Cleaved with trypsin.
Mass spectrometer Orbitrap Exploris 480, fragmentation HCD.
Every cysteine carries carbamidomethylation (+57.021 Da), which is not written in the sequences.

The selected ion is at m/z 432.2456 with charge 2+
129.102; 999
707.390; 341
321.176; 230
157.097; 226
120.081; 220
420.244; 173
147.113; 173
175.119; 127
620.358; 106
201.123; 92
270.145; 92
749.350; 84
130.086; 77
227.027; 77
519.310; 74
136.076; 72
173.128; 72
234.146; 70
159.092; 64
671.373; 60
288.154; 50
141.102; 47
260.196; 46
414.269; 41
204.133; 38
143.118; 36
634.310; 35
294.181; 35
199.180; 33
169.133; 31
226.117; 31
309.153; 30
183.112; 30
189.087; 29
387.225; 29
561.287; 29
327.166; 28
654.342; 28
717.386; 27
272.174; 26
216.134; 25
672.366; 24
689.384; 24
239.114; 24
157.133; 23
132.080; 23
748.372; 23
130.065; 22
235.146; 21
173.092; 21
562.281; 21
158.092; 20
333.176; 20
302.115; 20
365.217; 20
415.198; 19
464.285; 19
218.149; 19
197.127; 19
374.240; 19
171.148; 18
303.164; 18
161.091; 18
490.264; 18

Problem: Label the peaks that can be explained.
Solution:
- a1, 129.102
- y1-NH3, 130.086
- y1, 147.113
- b1, 157.097
- int. ST-CO, 161.091
- int. TV-CO, 173.128
- int. TV-H2O, 183.112
- int. ST, 189.087
- int. TV, 201.123
- a2, 216.134
- b2-H2O, 226.117
- y2, 234.146
- int. STV-H2O, 270.145
- int. STV, 288.154
- y3-H2O, 303.164
- y3, 321.176
- b3-H2O, 327.166
- int. STVV, 387.225
- y4, 420.244
- y5, 519.310
- y6, 620.358
- y7-H2O, 689.384
- y7, 707.390

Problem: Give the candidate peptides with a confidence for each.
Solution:
1. [Carbamyl]-ISTVVSSK (0.90)

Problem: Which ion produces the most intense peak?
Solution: The ion at m/z 129.102 is a1, corresponding to the first residue (I), charge 1+, minus CO.

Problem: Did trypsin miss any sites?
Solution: No site was missed.

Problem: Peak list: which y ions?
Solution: y1, y2, y3, y4, y5, y6 and y7.

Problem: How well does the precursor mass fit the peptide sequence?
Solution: A theoretical m/z of 432.2453 puts the error at +0.8 ppm.